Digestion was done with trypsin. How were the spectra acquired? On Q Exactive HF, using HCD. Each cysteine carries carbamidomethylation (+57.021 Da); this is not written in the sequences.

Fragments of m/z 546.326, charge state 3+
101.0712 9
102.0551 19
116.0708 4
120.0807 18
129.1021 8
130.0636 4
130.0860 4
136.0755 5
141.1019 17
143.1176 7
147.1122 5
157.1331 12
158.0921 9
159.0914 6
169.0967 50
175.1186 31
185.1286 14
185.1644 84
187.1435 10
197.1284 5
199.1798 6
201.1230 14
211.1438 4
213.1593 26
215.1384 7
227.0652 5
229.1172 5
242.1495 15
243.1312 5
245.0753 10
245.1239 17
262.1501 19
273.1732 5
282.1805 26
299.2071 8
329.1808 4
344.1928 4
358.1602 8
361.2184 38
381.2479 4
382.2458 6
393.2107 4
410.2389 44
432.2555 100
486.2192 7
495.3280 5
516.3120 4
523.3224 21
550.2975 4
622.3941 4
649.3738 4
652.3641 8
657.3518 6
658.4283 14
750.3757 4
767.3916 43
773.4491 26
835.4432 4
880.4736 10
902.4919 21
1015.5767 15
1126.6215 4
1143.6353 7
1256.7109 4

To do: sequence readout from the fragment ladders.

A precursor at m/z 546.326 with charge 3+ means a neutral mass of 1635.956 Da.

From the C-terminus, the y series, with water plus one proton (19.018) as its origin:
y1 175.1186: +156.1008 = R
y2 262.1501: +87.0315 = S
y3 361.2184: +99.0683 = V
y4 432.2555: +71.0371 = A
y6 658.4283: +226.1728 = possibly L/I + L/I
y7 773.4491: +115.0208 = D
y8 902.4919: +129.0428 = E
y9 1015.5767: +113.0848 = L/I
y10 1143.6353: +128.0586 = Q
y11 1256.7109: +113.0756 = L/I
End of the y ladder to MH+: 380.25 = a gap that this step does not resolve

With a proton (1.007) as the starting point, the b ladder from the N-terminus reads:
b2 213.1593: +212.1520 = maybe L/I + V; order not shown
b4 381.2479: +168.0886 = maybe A + P; order not shown
b6 622.3941: +241.1462 = maybe L/I + Q; order not shown

These singly charged ions give only part of the sequence: (212.1520 Da)(168.0886 Da)LQLED(226.1728 Da)AVSR. L stands for leucine or isoleucine, which have the same mass.

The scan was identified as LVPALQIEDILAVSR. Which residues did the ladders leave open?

Gap 212.1520 -> LV (212.152)
Gap 168.0886 -> PA (168.090)
Gap 226.1728 -> IL (226.168)
Its calculated mass is 1635.956 Da, and the precursor gives 1635.956.

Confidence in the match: secure, 99%
Assignments:
175.1186 → y1 +R
262.1501 → y2 +S
361.2184 → y3 +V
432.2555 → y4 +A
273.1732 → y5^2 +L
658.4283 → y6 +I
773.4491 → y7 +D
902.4919 → y8 +E
1015.5767 → y9 +I
1143.6353 → y10 +Q
1256.7109 → y11 +L
213.1593 → b2 +LV
381.2479 → b4 +PA
622.3941 → b6 +LQ
158.0921 → y1-17
245.1239 → y2-17
344.1928 → y3-17
185.1644 → a2
141.1019 → internal-PA-28
157.1331 → internal-AL-28
169.0967 → internal-PA
185.1286 → internal-AL
197.1284 → internal-VP
201.1230 → internal-DI-28
215.1384 → internal-IE-28
227.0652 → internal-ED-18
229.1172 → internal-DI
242.1495 → internal-LQ
243.1312 → internal-IE
245.0753 → internal-ED
282.1805 → internal-PAL
358.1602 → internal-IED
410.2389 → internal-PALQ
486.2192 → internal-QIED
523.3224 → internal-PALQI
652.3641 → internal-PALQIE
101.0712 → Imm-Q
102.0551 → Imm-E